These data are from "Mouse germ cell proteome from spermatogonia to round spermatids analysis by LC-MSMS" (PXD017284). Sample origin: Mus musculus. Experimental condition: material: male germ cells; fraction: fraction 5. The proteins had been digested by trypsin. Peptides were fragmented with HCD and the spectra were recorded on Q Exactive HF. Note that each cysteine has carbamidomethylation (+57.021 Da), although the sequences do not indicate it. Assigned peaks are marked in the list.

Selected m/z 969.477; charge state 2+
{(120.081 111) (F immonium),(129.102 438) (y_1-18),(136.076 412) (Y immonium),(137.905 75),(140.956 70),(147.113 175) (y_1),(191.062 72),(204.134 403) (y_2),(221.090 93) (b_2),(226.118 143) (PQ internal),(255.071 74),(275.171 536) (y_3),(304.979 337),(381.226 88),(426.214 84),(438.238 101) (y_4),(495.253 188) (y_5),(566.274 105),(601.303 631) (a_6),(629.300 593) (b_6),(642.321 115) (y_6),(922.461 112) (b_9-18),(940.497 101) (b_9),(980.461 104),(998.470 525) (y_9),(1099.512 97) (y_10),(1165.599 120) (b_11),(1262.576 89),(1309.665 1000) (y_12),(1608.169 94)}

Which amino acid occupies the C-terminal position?
Lysine, i.e. K.

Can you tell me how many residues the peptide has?
It has 18 residues.

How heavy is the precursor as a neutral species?
1936.939 Da, i.e. (m/z − 1.00728) × 2.

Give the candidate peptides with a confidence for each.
{"YGLSAHPITPQMFGYAGK": "99%"}

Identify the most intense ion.
m/z 1309.665 is identified as y_12, representing the last 12 residues (PITPQMFGYAGK), charge 1+.

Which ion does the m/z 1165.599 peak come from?
You are looking at b_11 at m/z 1165.599, which corresponds to the first 11 residues (YGLSAHPITPQ), charge 1+.